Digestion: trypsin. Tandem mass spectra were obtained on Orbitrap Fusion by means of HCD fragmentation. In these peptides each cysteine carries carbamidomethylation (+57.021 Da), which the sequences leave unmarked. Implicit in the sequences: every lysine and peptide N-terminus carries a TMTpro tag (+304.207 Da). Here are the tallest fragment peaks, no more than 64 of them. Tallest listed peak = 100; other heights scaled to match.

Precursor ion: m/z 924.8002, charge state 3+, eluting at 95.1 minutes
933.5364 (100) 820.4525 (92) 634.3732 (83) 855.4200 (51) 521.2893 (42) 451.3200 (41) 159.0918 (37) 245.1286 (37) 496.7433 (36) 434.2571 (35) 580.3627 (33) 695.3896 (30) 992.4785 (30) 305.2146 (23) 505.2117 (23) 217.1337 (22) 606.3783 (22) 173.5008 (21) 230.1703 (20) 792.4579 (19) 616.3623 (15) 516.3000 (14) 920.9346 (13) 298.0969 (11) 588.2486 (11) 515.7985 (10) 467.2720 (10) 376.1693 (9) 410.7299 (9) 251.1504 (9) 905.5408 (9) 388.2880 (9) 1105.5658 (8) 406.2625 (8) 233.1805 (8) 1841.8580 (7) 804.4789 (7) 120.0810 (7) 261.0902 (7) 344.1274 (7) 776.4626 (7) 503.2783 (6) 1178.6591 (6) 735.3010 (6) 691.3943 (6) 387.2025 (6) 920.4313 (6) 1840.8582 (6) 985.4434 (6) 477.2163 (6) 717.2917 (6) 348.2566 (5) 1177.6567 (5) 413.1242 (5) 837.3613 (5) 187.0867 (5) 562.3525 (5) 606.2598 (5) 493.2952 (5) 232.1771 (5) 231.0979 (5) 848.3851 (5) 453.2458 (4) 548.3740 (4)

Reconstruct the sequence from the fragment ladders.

The precursor, m/z 924.8002 with charge state 3+, has neutral mass 2771.379 Da.

The y series goes from the C-terminus, and its starting value is water plus a proton (19.018):
y1 451.3200: +432.3022 = K(+304.21)
y2 580.3627: +129.0427 = E
y3 695.3896: +115.0269 = D
y4 855.4200: +160.0304 = C(+57.02)
y5 992.4785: +137.0585 = H
y6 1105.5658: +113.0873 = L/I
End of the y ladder to MH+: 1666.82 = a gap of unknown composition

b ladder as read from the N-terminus, with a proton (1.007) as the base:
b1 434.2571: +433.2498 = E with the terminal +304.21
b2 521.2893: +87.0322 = S
b3 634.3732: +113.0839 = L/I
b4 820.4525: +186.0793 = W
b5 933.5364: +113.0839 = L/I
b7 1177.6567: +244.1203 = maybe F + P, or L/I + M; order not shown

b 1177.6567 plus y 1105.5658 differs from the neutral mass plus two protons by 490.17 = a gap of unknown composition

Together the steps give ESLWL<gap 244.1203><gap 490.17>LHCDEK, with each open stretch written as its mass. Leu and Ile weigh the same, so both are written L.

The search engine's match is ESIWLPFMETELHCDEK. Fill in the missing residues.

- PF: calculated 244.121, observed 244.1203
- METE: calculated 490.173, observed 490.17
Peptide mass: 2771.380 Da (calculated).

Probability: 99%
Identified fragments: y1+ = 451.3200; y2+ = 580.3627; y3+ = 695.3896; y4+ = 855.4200; y5+ = 992.4785; y5++ = 496.7433; y6+ = 1105.5658; y12++ = 920.4313; b1+ = 434.2571; b2+ = 521.2893; b3+ = 634.3732; b4+ = 820.4525; b5+ = 933.5364; b7+ = 1177.6567; y2-H2O+ = 562.3525; b2-H2O+ = 503.2783; b3-H2O+ = 616.3623; a1+ = 406.2625; a2+ = 493.2952; a3+ = 606.3783; a4+ = 792.4579; a5+ = 905.5408; int. PF-CO = 217.1337; int. ET = 231.0979; int. PF = 245.1286; int. LH = 251.1504; int. ME = 261.0902; int. HC = 298.0969; int. PFM = 376.1693; int. SIW = 387.2025; int. HCD = 413.1242; int. PFME = 505.2117; int. PFMET = 606.2598; int. PFMETE = 735.3010; immonium F = 120.0810; immonium W = 159.0918; tag ion = 305.2146; y12++ 13C = 920.9346; b7+ 13C = 1178.6591